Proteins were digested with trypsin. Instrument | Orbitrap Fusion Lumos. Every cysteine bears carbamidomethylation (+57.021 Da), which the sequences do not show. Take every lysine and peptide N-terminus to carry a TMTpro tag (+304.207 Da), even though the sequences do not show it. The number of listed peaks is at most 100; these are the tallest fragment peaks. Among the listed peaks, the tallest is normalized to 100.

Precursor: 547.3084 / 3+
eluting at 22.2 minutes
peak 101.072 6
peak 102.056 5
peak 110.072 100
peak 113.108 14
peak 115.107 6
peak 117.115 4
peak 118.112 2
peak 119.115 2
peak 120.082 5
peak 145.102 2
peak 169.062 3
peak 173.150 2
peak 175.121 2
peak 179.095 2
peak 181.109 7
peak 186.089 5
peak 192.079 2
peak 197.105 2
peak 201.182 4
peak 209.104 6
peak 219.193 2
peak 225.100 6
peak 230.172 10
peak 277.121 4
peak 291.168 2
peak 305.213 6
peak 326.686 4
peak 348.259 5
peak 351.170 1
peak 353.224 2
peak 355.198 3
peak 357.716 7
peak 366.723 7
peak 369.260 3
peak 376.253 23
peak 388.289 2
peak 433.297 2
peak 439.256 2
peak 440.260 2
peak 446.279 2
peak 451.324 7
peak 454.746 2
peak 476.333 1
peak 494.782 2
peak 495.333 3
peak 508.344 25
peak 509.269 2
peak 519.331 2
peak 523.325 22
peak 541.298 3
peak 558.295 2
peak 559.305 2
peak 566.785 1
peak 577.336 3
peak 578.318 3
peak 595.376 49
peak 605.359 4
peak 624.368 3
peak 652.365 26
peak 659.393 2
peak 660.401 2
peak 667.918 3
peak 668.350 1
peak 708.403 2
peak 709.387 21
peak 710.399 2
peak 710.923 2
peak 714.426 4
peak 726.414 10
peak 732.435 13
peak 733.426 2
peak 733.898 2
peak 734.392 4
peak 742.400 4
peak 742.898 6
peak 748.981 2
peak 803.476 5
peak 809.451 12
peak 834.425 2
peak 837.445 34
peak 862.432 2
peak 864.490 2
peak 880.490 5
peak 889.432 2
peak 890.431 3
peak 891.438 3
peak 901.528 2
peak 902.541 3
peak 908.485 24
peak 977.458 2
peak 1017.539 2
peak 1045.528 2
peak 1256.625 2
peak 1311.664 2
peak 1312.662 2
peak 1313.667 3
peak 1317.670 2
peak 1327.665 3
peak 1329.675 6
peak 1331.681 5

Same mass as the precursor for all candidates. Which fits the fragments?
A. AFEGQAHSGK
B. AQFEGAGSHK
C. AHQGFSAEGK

AFEGQAHSGK, candidate A.

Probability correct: 99%
Identified fragments: 110.072 -> immonium H | 595.376 -> y3 | 837.445 -> b5 | 652.365 -> b3 | 508.344 -> y2 | 908.485 -> b6 | 376.253 -> b1 | 523.325 -> b2 | 709.387 -> b4 | 732.435 -> y4 | 809.451 -> a5 | 357.716 -> y4-18^2 | 366.723 -> y4^2 | 451.324 -> y1 | 181.109 -> internal AH-28 | 101.072 -> immonium Q | 209.104 -> internal AH | 305.213 -> intact tag | 225.100 -> internal HS | 186.089 -> internal GQ | 348.259 -> a1 | 102.056 -> immonium E | 880.490 -> a6 | 120.082 -> immonium F | 803.476 -> y5 | 277.121 -> internal FE | 714.426 -> y4-18 | 624.368 -> a3 | 541.298 -> p-18^3 | 495.333 -> a2 | 197.105 -> internal HS-28 | 559.305 -> y8^2 | 1045.528 -> b7 | 494.782 -> y7^2 | 566.785 -> b8^2